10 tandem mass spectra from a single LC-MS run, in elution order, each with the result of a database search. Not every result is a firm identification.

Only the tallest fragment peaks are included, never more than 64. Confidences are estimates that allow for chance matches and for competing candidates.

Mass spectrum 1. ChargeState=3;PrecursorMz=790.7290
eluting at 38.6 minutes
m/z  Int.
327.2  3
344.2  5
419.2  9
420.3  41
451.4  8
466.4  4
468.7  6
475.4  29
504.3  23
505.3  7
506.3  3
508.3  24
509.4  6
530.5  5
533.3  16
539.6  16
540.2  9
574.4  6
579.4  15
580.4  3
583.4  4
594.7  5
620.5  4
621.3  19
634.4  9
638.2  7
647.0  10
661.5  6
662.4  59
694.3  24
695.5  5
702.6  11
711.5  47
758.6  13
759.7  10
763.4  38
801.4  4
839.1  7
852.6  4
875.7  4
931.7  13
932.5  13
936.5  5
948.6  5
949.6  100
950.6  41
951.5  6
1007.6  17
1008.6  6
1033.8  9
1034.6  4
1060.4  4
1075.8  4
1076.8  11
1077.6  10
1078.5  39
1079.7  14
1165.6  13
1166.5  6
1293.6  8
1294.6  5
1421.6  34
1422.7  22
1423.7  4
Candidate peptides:
1) [iTRAQ8plex]-NSDPW[Dioxidation]AASQQPASDAGK[iTRAQ8plex]: 0.85
Mods: an iTRAQ 8-plex tag on the N-terminus, dioxidation on W5 and an iTRAQ 8-plex tag on K17
Explained intensity: 67%
Labelled peaks: b1 419.2, y1 451.4, y7++ 475.4, b6++ 504.3, y2 508.3, y2 13C 509.4, y8++ 539.6, b8-H2O++ 574.4, y3 579.4, y3 13C 580.4, b8++ 583.4, b3 621.3, y10++ 647.0, y4 694.3, b10-H2O++ 702.6, b10++ 711.5, y5-H2O 763.4, b13++ 839.1, y6 852.6, y14++ 875.7, b5 936.5, y7 949.6, y7 13C 950.6, b6 1007.6, b6 13C 1008.6, b7 1078.5, b7 13C 1079.7, b8 1165.6, b8 13C 1166.5, b9 1293.6, b9 13C 1294.6, b10 1421.6, b10 13C 1422.7

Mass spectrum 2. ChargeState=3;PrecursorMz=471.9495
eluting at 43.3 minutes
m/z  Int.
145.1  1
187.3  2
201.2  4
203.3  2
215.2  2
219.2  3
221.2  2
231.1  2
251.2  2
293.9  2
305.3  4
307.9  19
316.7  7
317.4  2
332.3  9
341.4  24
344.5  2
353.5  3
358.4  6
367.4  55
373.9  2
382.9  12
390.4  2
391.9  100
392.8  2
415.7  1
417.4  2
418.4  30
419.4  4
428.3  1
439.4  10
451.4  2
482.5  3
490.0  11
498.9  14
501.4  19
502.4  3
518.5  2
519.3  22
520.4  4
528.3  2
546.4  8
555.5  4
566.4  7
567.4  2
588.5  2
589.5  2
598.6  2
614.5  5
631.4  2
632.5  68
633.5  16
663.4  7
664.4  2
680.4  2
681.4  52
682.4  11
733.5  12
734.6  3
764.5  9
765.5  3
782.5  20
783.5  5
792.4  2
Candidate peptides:
1) [iTRAQ8plex]-ITITN[Deamidated]DK[iTRAQ8plex]: 0.95
Mods: an iTRAQ 8-plex tag on the N-terminus, deamidation on N5 and an iTRAQ 8-plex tag on K7
Explained intensity: 82%
Labelled peaks: y3++ 341.4, b4++ 367.4, y4-H2O++ 382.9, y4++ 391.9, b1 418.4, b1 13C 419.4, y5-H2O++ 439.4, y1 451.4, y6-H2O++ 490.0, y6++ 498.9, b2-H2O 501.4, b2-H2O 13C 502.4, b2 519.3, b2 13C 520.4, y2 566.4, y2 13C 567.4, b3-H2O 614.5, b3 632.5, b3 13C 633.5, y3-H2O 663.4, y3-H2O 13C 664.4, y3 681.4, y3 13C 682.4, b4 733.5, b4 13C 734.6, y4-H2O 764.5, y4-H2O 13C 765.5, y4 782.5, y4 13C 783.5

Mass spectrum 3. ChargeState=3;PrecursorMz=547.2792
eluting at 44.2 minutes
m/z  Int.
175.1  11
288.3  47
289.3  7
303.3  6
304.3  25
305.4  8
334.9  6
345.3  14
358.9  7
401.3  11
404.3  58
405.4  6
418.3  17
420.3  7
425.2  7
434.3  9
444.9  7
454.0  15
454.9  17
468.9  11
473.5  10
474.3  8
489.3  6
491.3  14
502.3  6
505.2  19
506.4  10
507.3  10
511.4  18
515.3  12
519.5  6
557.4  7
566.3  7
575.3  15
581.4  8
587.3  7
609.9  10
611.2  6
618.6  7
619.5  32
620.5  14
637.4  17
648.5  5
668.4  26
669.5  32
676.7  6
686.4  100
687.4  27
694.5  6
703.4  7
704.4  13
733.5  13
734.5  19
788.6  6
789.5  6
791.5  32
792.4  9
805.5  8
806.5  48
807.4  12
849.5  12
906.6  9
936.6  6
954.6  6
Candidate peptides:
1) [iTRAQ8plex]-VSGADGYE[Dehydrated]TEGIR: 0.45
2) [iTRAQ8plex]-VSGADGYET[Dehydrated]EGIR: 0.40
Positional isomers that this scan does not fully resolve.
Labelled peaks under the best match: y1 175.1, y2 288.3, y3 345.3, b1 404.3, b1 13C 405.4, y7++ 425.2, y8-H2O++ 444.9, y8++ 454.0, b7-H2O++ 468.9, b2 491.3, y9-H2O++ 502.3, y9++ 511.4, y5-H2O 557.4, y11-H2O++ 566.3, y12-H2O++ 609.9, b4 619.5, b4 13C 620.5, b10++ 648.5, y6 686.4, y6 13C 687.4, b12++ 733.5, b5 734.5, b6 791.5, b6 13C 792.4, y7 849.5, y8 906.6, b7-H2O 936.6, b7 954.6

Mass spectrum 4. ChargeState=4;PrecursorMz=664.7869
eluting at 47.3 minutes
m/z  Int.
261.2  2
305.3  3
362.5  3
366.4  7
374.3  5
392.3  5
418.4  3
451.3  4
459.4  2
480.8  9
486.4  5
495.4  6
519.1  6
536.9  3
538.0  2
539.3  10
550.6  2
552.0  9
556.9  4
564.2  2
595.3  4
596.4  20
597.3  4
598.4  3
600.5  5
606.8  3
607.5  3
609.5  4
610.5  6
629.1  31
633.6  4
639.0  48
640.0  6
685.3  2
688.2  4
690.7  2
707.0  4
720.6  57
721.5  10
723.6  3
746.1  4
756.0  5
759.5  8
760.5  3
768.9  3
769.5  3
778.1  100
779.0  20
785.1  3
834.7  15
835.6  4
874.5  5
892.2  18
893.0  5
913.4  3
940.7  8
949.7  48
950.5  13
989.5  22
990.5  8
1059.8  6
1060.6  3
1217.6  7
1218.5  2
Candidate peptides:
1) [iTRAQ8plex]-SM[Oxidation]GYDDLDYGMM[Dioxidation]SDYGTARR: 0.60
2) [iTRAQ8plex]-SM[Oxidation]GYDDLDYGM[Dioxidation]MSDYGTARR: 0.25
Positional isomers that this scan does not fully resolve.
Labelled peaks under the best match: b1 392.3, y12+++ 480.8, b2 539.3, b7++ 552.0, b3 596.4, b3 13C 597.3, y10++ 610.5, y11++ 639.0, y12++ 720.6, y6 723.6, b4 759.5, b4 13C 760.5, y13++ 778.1, b11++ 785.1, y14++ 834.7, b5 874.5, y15++ 892.2, y16++ 949.7, b6 989.5, b6 13C 990.5, b8 1217.6, b8 13C 1218.5

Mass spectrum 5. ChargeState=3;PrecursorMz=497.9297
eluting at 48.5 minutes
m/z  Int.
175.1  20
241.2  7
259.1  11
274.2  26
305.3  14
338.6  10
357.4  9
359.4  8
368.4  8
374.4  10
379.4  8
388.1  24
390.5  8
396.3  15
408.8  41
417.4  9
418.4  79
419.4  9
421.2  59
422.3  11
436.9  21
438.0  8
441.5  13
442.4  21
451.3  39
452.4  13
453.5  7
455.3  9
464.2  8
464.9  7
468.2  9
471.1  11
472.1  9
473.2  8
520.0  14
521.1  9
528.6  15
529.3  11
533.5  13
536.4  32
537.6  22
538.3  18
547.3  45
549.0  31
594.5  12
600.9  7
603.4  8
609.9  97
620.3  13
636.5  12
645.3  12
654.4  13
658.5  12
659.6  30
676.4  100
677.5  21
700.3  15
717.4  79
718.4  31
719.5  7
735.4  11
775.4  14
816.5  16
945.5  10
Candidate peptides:
1) [iTRAQ8plex]-IEEVD[Dehydrated]AQM[Oxidation]VR: 0.90
Mods: an iTRAQ 8-plex tag on the N-terminus, dehydration on D5 and oxidation on M8
Explained intensity: 60%
Labelled peaks: y1 175.1, y2 274.2, y6++ 359.4, y7++ 408.8, b1 418.4, b1 13C 419.4, y3 421.2, y3 13C 422.3, b5++ 436.9, y8-H2O++ 464.2, b7++ 536.4, b2 547.3, b8-H2O++ 600.9, b8++ 609.9, y5 620.3, b9++ 659.6, b3 676.4, b3 13C 677.5, y6-NH3 700.3, y6 717.4, y6 13C 718.4, y7 816.5, y8 945.5

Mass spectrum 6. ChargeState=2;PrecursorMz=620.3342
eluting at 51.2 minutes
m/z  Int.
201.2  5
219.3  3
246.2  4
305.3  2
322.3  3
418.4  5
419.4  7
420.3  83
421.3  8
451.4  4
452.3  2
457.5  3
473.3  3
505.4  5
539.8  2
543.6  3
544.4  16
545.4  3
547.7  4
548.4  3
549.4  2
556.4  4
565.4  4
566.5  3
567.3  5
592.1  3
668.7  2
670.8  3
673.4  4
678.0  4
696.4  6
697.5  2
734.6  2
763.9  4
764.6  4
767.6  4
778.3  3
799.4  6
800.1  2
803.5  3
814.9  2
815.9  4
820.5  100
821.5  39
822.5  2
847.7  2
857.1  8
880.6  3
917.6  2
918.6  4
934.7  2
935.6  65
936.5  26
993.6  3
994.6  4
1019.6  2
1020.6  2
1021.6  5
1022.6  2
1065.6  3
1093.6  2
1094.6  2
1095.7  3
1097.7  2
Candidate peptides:
1) [iTRAQ8plex]-N[Deamidated]FEALNAR: 0.99
Mods: an iTRAQ 8-plex tag on the N-terminus and deamidation on N1
Explained intensity: 55%
Labelled peaks: y2 246.2, b1 420.3, b1 13C 421.3, y4 473.3, y5 544.4, y5 13C 545.4, b2 567.3, y6 673.4, b3 696.4, b3 13C 697.5, b4 767.6, y7-NH3 803.5, y7 820.5, y7 13C 821.5, b5 880.6, b6 994.6, b7 1065.6

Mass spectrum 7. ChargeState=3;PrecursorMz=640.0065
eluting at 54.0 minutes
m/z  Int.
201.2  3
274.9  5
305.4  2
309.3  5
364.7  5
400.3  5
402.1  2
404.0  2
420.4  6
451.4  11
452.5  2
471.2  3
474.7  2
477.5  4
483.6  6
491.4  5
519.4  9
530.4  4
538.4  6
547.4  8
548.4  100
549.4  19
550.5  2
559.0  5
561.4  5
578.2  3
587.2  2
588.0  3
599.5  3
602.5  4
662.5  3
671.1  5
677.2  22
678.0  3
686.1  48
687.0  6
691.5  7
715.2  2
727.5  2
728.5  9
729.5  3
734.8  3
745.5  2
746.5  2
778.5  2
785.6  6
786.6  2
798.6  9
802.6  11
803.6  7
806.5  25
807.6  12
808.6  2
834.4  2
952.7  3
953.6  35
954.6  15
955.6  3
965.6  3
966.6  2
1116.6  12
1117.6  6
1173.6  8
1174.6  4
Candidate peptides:
1) [iTRAQ8plex]-DVTADFYGQS[Dehydrated]PK[iTRAQ8plex]: 0.90
Mods: an iTRAQ 8-plex tag on the N-terminus, dehydration on S10 and an iTRAQ 8-plex tag on K12
Explained intensity: 82%
Labelled peaks: y2++ 274.9, y3++ 309.3, b1 420.4, y1 451.4, y1 13C 452.5, b6++ 477.5, y6++ 483.6, a2 491.4, b2 519.4, y2-H2O 530.4, y2 548.4, y2 13C 549.4, b7++ 559.0, y3-H2O 599.5, b3-H2O 602.5, b10-H2O++ 677.2, b10++ 686.1, b4 691.5, y4-H2O 727.5, y4-NH3 728.5, y4-NH3 13C 729.5, y4 745.5, y5-NH3 785.6, y5-NH3 13C 786.6, y5 802.6, y5 13C 803.6, b5 806.5, b5 13C 807.6, b6 953.6, b6 13C 954.6, y6 965.6, y6 13C 966.6, b7 1116.6, b7 13C 1117.6, b8 1173.6, b8 13C 1174.6

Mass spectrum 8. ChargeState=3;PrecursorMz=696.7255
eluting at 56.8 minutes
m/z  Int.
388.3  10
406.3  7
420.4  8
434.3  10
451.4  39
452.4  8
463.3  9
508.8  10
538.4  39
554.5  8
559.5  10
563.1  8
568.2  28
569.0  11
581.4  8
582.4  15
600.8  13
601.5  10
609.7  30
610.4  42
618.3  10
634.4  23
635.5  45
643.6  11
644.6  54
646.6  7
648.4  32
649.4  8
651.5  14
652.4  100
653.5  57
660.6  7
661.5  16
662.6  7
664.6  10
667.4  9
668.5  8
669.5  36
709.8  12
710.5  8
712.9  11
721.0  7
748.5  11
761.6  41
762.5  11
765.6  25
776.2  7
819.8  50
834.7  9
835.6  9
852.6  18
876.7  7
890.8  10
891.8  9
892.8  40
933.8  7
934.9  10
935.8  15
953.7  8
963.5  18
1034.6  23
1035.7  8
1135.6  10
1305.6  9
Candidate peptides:
1) [iTRAQ8plex]-ETLLN[Deamidated]SATTSLNSK[iTRAQ8plex]: 0.98
Mods: an iTRAQ 8-plex tag on the N-terminus, deamidation on N5 and an iTRAQ 8-plex tag on K14
Explained intensity: 49%
Labelled peaks: a1 406.3, b1 434.3, y1 451.4, y1 13C 452.4, b7-H2O++ 508.8, y2 538.4, y8-H2O++ 554.5, b8-H2O++ 559.5, b8++ 568.2, y3-H2O 634.4, b3 648.4, b3 13C 649.4, y3 652.4, y10++ 664.6, y11++ 721.0, y4-NH3 748.5, b4 761.6, b4 13C 762.5, y4 765.6, b12++ 776.2, b13++ 819.8, y5 852.6, b5 876.7, y6 953.7, b6 963.5, b7 1034.6, b7 13C 1035.7, b8 1135.6

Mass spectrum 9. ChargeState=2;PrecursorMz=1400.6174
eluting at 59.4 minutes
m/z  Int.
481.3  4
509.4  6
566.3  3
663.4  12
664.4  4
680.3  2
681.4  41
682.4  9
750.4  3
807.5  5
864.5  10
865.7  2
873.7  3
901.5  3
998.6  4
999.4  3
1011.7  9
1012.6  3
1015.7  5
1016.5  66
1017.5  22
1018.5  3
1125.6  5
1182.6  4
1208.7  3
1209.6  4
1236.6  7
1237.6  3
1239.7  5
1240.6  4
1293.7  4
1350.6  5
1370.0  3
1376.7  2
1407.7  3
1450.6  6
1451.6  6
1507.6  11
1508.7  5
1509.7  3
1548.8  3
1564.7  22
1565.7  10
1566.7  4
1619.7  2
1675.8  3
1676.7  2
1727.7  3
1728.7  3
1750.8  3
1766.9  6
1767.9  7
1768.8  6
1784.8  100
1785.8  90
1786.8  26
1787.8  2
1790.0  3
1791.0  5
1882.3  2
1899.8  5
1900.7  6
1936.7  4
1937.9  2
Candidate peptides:
1) [iTRAQ8plex]-GFGDGYN[Deamidated]GYGGGPGGGNFGGSPGYGGGR: 0.99
Mods: an iTRAQ 8-plex tag on the N-terminus and deamidation on N7
Explained intensity: 80%
Labelled peaks: a2 481.3, y7 or b4-H2O 663.4, b4 681.4, b4 13C 682.4, y8 750.4, y9 807.5, y10 864.5, y10 13C 865.7, b6 901.5, b7-H2O 998.6, y11 1011.7, y11 13C 1012.6, b7 1016.5, b7 13C 1017.5, y12 1125.6, y13 1182.6, a9 1208.7, b9 1236.6, b9 13C 1237.6, y14 1239.7, y14 13C 1240.6, b10 1293.7, b11 1350.6, y16-NH3 1376.7, b12 1407.7, y18 1507.6, y18 13C 1508.7, y19 1564.7, y19 13C 1565.7, b16 1675.8, b16 13C 1676.7, y20 1727.7, y21-H2O 1766.9, y21 1784.8, y21 13C 1785.8, b17 1790.0, y22 1899.8, y22 13C 1900.7

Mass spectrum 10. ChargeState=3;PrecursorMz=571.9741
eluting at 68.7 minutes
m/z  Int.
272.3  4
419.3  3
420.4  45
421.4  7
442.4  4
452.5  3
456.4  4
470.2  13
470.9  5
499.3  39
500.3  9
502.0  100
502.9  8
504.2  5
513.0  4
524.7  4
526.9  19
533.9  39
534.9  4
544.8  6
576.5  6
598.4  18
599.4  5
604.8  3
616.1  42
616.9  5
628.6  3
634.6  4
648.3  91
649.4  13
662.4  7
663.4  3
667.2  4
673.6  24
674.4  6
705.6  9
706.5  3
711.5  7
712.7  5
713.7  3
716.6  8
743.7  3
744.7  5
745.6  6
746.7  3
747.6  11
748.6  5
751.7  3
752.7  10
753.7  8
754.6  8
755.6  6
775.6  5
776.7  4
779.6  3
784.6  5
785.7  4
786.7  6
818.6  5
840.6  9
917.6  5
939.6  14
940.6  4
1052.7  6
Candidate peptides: no confident match

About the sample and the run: In terms of species, the sample is from Rattus rattus. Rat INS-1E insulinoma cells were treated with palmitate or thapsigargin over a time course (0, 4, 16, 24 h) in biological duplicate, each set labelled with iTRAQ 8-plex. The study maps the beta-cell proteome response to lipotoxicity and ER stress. Experimental condition: material: INS-1E insulinoma cells; strain: INS-1E. Cleaved with trypsin. The fragmentation method was CID, and the measurements were made on LTQ Orbitrap Velos. Expect fragment mass errors of up to 0.5 m/z.